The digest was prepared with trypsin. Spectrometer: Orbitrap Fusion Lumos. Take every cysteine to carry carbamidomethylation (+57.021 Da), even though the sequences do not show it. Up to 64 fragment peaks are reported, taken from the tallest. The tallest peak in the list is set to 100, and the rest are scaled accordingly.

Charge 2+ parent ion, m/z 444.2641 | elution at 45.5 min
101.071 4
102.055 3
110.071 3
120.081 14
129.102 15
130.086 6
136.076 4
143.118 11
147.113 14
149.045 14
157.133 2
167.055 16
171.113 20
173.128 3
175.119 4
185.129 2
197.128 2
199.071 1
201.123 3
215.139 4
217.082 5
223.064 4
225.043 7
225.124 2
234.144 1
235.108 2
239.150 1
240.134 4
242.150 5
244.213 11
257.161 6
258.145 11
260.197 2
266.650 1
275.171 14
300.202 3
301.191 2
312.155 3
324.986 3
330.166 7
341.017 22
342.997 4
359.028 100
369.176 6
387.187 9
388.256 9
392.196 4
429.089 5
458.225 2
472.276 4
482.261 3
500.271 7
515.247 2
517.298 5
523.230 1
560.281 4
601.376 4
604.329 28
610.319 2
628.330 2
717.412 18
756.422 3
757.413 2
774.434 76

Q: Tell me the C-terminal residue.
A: Lysine (K)

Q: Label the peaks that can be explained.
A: 147.11 y1, 275.17 y2, 388.26 y3, 517.30 y4, 604.33 y5, 717.41 y6, 774.43 y7, 171.11 b2, 500.27 b5, 129.10 y1-H2O, 130.09 y1-NH3, 257.16 y2-H2O, 258.15 y2-NH3, 756.42 y7-H2O, 757.41 y7-NH3, 482.26 b5-H2O, 143.12 a2, 472.28 a5, 173.13 internal LS-CO, 199.07 internal SE-H2O, 201.12 internal LS, 217.08 internal SE, 242.15 internal IQ, 312.16 internal LSE-H2O, 330.17 internal LSE, 387.19 internal GLSE, 458.23 internal SEIQ, 101.07 Imm-Q, 102.06 Imm-E

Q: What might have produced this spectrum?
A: IGLSEIQK
Confidence: confident
Other possibilities: none close